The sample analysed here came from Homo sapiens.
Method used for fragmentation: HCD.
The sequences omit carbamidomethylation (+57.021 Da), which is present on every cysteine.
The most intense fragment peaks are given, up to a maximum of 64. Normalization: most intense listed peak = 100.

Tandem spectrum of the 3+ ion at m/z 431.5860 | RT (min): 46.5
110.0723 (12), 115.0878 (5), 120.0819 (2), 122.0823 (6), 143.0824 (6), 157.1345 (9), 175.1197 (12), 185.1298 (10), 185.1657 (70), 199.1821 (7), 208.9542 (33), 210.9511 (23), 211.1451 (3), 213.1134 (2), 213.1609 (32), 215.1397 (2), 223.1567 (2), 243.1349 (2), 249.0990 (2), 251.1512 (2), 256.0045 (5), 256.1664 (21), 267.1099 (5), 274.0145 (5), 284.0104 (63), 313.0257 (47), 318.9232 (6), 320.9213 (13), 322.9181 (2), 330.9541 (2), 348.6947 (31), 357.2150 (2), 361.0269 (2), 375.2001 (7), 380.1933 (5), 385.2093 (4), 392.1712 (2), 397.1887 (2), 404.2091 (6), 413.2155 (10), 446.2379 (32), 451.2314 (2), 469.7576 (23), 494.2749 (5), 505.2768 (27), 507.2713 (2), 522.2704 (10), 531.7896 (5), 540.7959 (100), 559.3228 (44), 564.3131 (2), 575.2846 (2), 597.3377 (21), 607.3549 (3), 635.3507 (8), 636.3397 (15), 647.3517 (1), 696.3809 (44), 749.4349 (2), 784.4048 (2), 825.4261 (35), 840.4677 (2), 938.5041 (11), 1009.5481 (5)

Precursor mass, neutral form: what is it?
1291.736 Da, calculated as (m/z − 1.00728) × 3.

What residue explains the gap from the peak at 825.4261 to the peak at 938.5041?
It works out to 113.0780, which fits leucine or isoleucine (L/I) (residue mass 113.0841).

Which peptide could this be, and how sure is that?
VLAALEHLAAER
Probability correct: 0.99
Next best: -

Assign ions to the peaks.
- 540.80: y10++
- 185.17: a2
- 559.32: y5
- 696.38: y6
- 825.43: y7
- 213.16: b2
- 446.24: y4
- 348.69: y6++
- 505.28: y9++
- 469.76: y8++
- 597.34: y11++
- 256.17: internal LAA
- 110.07: H immonium
- 175.12: y1
- 938.50: y8
- 413.22: y7++
- 185.13: internal LA
- 157.13: internal LA-CO
- 375.20: y3
- 143.08: internal AA
- 404.21: y7-H2O++
- 115.09: internal AA-CO
- 380.19: internal LEH
- 267.11: internal EH
- 531.79: y10-H2O++
- 1009.55: y9
- 385.21: internal AALE
- 251.15: internal HL
- 451.23: internal ALEH
- 243.13: internal LE
- 215.14: internal LE-CO
- 223.16: internal HL-CO
- 249.10: internal EH-H2O

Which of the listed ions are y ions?
y1, y3, y4, y5, y6, y7, y8, y9, y10 and y11.

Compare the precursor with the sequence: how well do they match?
m/z calculated: 431.5822. Resulting error: +8.8 ppm.

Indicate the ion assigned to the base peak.
What appears at m/z 540.7959 is y10++, namely the last 10 residues (AALEHLAAER), charge 2+.